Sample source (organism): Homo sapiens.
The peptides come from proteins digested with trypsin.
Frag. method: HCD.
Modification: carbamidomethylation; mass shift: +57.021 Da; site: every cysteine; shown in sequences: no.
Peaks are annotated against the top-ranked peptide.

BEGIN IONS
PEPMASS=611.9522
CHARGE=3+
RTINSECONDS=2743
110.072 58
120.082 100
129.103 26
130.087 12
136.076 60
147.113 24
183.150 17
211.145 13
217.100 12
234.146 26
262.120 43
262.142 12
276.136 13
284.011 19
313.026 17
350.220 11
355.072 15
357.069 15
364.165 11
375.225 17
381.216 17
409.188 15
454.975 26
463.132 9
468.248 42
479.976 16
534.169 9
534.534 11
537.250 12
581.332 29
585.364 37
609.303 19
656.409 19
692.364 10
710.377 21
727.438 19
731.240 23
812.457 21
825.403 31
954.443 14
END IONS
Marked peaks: immonium F 120.08, y1-H2O 129.10, y1-NH3 130.09, y1 147.11, y2 234.15, b2 262.12, int. FQ 276.14, y3 381.22, b3 409.19, y4 468.25, b4 537.25, y5 581.33, y6-H2O 692.36, y6 710.38, y7 825.40, y8 954.44
Match: FNFQQTNEDELSFSK [0.99]
Mods: none | Formula: C81H116N20O29 | Share of listed intensity explained: 47% | Bonds covered: 11 of 14 | Species: Homo sapiens | Neutral mass: 1832.835 Da | Residues whose order the peaks leave open: F1-N2, Q5-N7